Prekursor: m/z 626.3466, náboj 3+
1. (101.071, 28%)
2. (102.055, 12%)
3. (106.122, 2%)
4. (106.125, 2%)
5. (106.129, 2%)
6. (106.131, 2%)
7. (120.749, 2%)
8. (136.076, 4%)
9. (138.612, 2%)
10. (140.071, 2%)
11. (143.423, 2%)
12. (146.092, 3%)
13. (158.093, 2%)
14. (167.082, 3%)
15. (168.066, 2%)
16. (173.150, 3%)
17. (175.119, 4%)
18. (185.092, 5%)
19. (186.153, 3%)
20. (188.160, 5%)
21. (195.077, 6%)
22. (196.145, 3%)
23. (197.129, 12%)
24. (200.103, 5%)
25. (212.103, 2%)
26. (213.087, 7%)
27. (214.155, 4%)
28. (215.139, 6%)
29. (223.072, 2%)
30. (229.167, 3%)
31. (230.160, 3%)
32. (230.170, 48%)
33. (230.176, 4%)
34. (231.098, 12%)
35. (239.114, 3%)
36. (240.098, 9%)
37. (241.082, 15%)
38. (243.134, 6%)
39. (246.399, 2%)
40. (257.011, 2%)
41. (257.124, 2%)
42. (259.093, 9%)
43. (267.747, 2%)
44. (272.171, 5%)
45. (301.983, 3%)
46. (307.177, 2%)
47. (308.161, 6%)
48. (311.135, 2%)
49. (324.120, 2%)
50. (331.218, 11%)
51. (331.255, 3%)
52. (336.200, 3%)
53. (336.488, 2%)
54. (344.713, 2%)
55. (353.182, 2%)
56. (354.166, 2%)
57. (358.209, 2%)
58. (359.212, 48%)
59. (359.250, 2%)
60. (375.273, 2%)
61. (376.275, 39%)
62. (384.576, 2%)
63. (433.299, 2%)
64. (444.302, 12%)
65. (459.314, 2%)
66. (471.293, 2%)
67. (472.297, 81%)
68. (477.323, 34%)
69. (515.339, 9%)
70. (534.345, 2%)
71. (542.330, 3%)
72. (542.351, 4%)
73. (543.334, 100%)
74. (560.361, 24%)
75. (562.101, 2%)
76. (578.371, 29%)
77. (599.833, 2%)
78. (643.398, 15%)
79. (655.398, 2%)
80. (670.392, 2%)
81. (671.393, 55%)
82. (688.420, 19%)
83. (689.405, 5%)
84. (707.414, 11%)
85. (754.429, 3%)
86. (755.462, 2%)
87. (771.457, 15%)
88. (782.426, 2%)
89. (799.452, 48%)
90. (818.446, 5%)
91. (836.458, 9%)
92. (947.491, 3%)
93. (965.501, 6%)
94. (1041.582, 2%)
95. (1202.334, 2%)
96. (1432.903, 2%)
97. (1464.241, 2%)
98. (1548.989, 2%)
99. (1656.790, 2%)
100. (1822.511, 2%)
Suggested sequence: (tmt)-ELAQQIEEETTK(tmt) (confidence 0.99)
Formula: C75[13C]8H139N17[15N]2O29
Calculated mass: 1876.0195 Da
Precursor error: -0.8 ppm
Matched intensity: 79%
Bond coverage: 11 of 11
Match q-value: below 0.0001
Residues the ladder does not order: none
Identified fragments: 101.071 [imm. Q]; 102.055 [imm. E]; 200.103 [internal AQ]; 213.087 [internal ET-H2O]; 215.139 [internal IE-CO]; 230.160 [y2-H2O(2+)]; 230.170 [tag ion]; 231.098 [internal ET]; 241.082 [internal EE-H2O]; 243.134 [internal IE]; 257.124 [internal QQ]; 259.093 [internal EE]; 331.218 [a1]; 359.212 [b1]; 359.250 [y1-NH3]; 376.275 [y1]; 444.302 [a2]; 459.314 [y2-H2O]; 472.297 [b2]; 477.323 [y2]; 515.339 [a3]; 543.334 [b3]; 560.361 [y3-H2O]; 578.371 [y3]; 643.398 [a4]; 671.393 [b4]; 689.405 [y4-H2O]; 707.414 [y4]; 771.457 [a5]; 782.426 [b5-NH3]; 799.452 [b5]; 818.446 [y5-H2O]; 836.458 [y5]; 947.491 [y6-H2O]; 965.501 [y6]; 1041.582 [b7]

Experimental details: The sample is from Drosophila melanogaster. iPOND (isolation of proteins on nascent DNA) coupled to TMT quantitative proteomics was used to identify replication fork-associated proteins in post-MZT Drosophila embryos and cultured S2 cells. EdU pulse-labelled samples were compared with thymidine chase controls across biological replicates multiplexed in one TMT experiment per system. Experimental condition: material: whole embryos; time: 3-5 h after egg laying (post-MZT); extract: iPOND streptavidin pull-down of EdU-labelled nascent chromatin; multiplexed conditions: EdU pulse and thymidine chase replicates. Enzyme: trypsin. Precursors were fragmented using HCD.